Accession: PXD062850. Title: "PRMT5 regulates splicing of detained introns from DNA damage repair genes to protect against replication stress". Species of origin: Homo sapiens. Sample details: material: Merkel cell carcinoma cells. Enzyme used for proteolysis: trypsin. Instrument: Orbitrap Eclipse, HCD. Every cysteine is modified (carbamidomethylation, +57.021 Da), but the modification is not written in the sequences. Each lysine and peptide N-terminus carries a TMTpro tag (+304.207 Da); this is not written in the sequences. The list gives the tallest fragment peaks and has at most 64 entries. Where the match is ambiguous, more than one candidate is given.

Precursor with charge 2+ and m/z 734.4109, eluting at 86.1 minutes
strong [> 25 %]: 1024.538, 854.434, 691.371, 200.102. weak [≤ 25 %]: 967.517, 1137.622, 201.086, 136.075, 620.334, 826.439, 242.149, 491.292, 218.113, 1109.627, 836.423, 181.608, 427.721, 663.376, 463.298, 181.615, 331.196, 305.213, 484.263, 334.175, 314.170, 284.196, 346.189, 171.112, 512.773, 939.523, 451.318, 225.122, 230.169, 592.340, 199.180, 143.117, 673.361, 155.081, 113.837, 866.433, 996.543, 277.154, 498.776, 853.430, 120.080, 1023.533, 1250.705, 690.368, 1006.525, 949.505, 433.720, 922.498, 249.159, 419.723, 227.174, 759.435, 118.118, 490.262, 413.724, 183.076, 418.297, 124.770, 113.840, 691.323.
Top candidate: WEAYLGLLQA (99%)
Share of listed intensity explained: 88% | Cleavages seen: 8 of 9 | Protein's organism: Homo sapiens | Peptide ends: one end was not made by the enzyme | Residues the ladder does not order: Q9-A10
Ions assigned:
ion	m/z
y2	218.113
y3	331.196
b1	491.292
b2	620.334
b3	691.371
b4	854.434
b5	967.517
b6	1024.538
b7	1137.622
b8	1250.705
y2-H2O	200.102
y2-NH3	201.086
y3-NH3	314.170
b3-H2O	673.361
b4-H2O	836.423
b5-H2O	949.505
b6-H2O	1006.525
a1	463.298
a2	592.340
a3	663.376
a4	826.439
a5	939.523
a6	996.543
a7	1109.627
LG-CO internal	143.117
LG internal	171.112
LL-CO internal	199.180
LL internal	227.174
LQ internal	242.149
YL-CO internal	249.159
YL internal	277.154
LGL internal	284.196
YLG internal	334.175
imm(Y)	136.075
tag ion	305.213